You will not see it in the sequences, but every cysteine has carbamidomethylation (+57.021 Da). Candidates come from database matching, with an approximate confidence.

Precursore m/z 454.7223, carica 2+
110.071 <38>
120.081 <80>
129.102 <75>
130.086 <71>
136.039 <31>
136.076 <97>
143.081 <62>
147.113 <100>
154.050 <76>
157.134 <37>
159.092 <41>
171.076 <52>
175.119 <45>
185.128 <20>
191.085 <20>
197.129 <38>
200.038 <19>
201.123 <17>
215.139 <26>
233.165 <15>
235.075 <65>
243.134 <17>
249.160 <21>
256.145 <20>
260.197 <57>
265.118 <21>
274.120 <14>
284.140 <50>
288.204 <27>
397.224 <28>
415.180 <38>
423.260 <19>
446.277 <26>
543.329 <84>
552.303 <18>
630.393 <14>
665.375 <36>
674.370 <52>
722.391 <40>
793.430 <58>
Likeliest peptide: SM[+15.9949]MPWLK (almost certain, 99%)
PTMs: oxidation on M2; Formula: C41H65N9O10S2; Calculated monoisotopic mass: 907.4296 Da; Error: +0.5 ppm; Matched intensity: 41%; Bonds covered: 5 of 6; Source protein: Ketol-acid reductoisomerase (NADP(+)) (ilvC, A0A857DHG1); Protein positions: 323-329; Neutral mass: 907.430 Da; Order not fixed by the main ion series: S1-M2
Annotation:
ion	m/z
y1-H2O	129.102
y1-NH3	130.086
y1	147.113
immonium W	159.092
b2-CH4SO	171.076
b2	235.075
y2	260.197
internal-PWL	397.224
internal-MPW	415.180
y3	446.277
y4	543.329
y5	674.370

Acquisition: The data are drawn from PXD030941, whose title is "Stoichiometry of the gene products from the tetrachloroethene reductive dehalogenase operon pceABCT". Derived from Dehalobacter restrictus. Protease: trypsin. Instrument: Orbitrap Exploris 480 (fragmentation by HCD).